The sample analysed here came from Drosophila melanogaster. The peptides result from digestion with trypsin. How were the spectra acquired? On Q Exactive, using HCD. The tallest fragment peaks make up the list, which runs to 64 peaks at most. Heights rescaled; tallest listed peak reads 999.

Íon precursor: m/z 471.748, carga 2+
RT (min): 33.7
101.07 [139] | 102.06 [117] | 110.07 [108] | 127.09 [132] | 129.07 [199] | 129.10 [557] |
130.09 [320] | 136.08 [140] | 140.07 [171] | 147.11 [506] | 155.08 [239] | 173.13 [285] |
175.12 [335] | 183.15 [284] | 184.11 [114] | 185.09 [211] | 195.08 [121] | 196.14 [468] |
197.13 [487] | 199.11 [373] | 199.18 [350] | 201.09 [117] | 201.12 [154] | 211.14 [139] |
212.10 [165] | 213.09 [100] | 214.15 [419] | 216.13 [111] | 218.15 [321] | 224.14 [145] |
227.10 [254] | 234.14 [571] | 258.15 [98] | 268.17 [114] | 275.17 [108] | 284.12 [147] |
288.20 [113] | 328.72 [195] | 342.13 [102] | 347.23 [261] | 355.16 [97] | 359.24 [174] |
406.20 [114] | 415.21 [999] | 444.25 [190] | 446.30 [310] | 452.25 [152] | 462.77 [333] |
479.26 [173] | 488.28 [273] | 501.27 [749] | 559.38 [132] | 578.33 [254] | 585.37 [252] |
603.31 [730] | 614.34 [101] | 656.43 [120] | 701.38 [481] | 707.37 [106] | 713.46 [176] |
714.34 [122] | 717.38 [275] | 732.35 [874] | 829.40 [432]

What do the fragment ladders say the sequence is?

Precursor at m/z 471.748 and 2+, hence neutral mass 941.481 Da.

The y ladder begins at 19.018 (water plus a proton) and is read from the C-terminus:
y1 175.12: +156.10 = R
y2 288.20: +113.08 = L/I
y3 359.24: +71.04 = A
y5 603.31: +244.07 = a gap (could be D + E, or M(+15.99) + P, in either order)
y6 732.35: +129.04 = E
y7 829.40: +97.05 = P
Last y ion to MH+: 113.09 = L/I

Putting the steps together: LPE(244.07 Da)ALR. This is not a full sequence. Any L could be I.

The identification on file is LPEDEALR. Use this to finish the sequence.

244.07 = DE (calculated 244.070)
Peptide mass: 941.482 Da (calculated).

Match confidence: 99%
Marked peaks: Imm-E (102.06), y1 (175.12), a2 (183.15), b2 (211.14), y2 (288.20), PED internal (342.13), y3 (359.24), y7-H2O 2+ (406.20), y7 2+ (415.21), y5 (603.31), y6-H2O (714.34), y6 (732.35), y7 (829.40)